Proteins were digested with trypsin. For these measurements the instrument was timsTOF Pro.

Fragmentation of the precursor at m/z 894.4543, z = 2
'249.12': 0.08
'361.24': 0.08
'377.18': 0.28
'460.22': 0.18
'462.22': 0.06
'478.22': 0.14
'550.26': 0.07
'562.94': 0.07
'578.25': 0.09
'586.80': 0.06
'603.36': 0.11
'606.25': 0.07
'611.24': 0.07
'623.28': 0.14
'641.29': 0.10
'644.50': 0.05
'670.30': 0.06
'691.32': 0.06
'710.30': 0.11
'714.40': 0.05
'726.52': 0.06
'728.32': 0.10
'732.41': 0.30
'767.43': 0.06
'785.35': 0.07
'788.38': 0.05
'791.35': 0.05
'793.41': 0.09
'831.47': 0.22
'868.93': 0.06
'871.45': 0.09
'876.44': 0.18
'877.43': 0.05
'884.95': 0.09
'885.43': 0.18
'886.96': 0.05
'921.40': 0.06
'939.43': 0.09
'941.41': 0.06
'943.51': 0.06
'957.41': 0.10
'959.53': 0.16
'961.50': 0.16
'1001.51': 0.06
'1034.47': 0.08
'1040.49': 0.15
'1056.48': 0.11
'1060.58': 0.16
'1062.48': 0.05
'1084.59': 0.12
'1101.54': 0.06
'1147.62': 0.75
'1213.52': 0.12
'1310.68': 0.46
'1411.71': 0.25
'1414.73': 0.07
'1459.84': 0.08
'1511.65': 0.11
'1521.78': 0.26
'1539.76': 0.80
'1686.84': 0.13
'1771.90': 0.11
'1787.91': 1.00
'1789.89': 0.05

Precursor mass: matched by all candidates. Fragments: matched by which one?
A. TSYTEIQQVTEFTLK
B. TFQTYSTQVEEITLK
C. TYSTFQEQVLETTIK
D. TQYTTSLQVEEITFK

TFQTYSTQVEEITLK, labeled B.

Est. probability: 0.99
Peak annotations: b2 249.12 | y3 361.24 | b3 377.18 | b4-H2O 460.22 | b4 478.22 | y5 603.36 | b5-H2O 623.28 | b5 641.29 | b6-H2O 710.30 | y6-H2O 714.40 | b6 728.32 | y6 732.41 | y7 831.47 | prec-H2O++ 885.43 | b8-H2O 939.43 | b8 957.41 | y8 959.53 | b9 1056.48 | y9 1060.58 | y10 1147.62 | y11 1310.68 | y12 1411.71 | b13-NH3 1511.65 | y13-H2O 1521.78 | y13 1539.76 | y14 1686.84